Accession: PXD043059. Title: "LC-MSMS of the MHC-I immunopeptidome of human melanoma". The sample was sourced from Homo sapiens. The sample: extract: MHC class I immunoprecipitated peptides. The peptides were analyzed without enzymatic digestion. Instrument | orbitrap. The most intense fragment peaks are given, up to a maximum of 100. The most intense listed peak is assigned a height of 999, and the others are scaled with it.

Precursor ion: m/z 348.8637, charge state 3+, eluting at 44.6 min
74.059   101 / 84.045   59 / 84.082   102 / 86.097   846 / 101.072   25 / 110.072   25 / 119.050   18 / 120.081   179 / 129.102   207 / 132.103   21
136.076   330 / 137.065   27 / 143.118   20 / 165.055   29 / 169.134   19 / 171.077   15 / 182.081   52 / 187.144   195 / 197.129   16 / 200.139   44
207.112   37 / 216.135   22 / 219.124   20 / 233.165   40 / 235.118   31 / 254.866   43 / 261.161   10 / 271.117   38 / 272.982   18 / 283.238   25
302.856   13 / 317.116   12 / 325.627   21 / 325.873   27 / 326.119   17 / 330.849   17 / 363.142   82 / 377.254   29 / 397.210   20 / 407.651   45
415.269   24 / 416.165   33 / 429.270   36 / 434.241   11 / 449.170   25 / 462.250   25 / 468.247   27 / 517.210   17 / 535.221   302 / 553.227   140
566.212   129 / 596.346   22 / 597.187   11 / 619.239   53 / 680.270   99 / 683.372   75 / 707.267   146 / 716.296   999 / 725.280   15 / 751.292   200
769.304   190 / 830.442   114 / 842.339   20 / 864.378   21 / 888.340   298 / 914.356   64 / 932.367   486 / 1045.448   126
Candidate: TLFSKAKSY (confidence 99%)
Modifications: none
Precursor mass error: +3.9 ppm
Share of listed intensity explained: 32%
Cleavages seen: 6 of 8
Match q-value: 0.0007
Protein match: Rho GTPase-activating protein 5 (ARHGAP5, Q13017)
Location: 1159-1167
Species: Homo sapiens
Measured neutral mass: 1043.569 Da
Residues whose order the peaks leave open: T1-L2, K7-S8
Labelled peaks:
- 74.059: a1
- 84.082: imm K-NH3
- 86.097: imm L/I
- 120.081: imm F
- 136.076: imm Y
- 182.081: y1
- 187.144: a2
- 197.129: b2-H2O
- 397.210: y3
- 415.269: int SKAK
- 434.241: int FSKA
- 468.247: y4
- 596.346: y5
- 683.372: y6
- 830.442: y7